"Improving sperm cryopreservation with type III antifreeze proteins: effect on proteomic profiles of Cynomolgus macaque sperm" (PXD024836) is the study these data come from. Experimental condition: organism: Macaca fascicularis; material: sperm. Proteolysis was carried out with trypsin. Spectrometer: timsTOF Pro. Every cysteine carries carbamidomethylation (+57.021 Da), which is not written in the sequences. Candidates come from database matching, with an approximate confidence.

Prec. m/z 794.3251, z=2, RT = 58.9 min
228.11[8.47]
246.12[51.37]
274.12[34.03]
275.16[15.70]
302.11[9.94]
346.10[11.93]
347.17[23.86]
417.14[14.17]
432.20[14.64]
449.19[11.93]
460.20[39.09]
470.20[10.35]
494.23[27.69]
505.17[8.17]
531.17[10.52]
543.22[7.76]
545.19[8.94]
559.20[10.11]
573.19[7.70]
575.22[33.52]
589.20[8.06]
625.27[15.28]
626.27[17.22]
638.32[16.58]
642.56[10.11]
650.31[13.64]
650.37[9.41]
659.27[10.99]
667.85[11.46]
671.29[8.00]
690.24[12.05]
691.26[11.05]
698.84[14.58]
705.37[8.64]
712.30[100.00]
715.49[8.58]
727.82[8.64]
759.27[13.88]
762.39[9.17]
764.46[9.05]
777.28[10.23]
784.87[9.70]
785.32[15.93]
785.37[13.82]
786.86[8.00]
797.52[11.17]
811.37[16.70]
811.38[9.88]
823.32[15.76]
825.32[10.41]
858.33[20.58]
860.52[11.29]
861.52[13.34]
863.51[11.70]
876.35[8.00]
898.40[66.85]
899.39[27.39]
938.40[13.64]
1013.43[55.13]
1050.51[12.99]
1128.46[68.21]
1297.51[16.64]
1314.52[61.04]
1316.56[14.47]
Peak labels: y3 = 347.17; y16 = 1128.46; b3 = 460.20; b6 = 671.29; b10 = 899.39; b12 = 1013.43; y11-H2O = 785.32; b11-H2O = 938.40; a3 = 432.20
Best match: WICPGGGGGGGGGGGGGDR (good)
Modifications: only the fixed ones
Theoretical neutral mass: 1586.6644 Da
Observed mass: 1586.636 Da
Order not fixed by the main ion series: W1-C3, P4-G6, G17-R19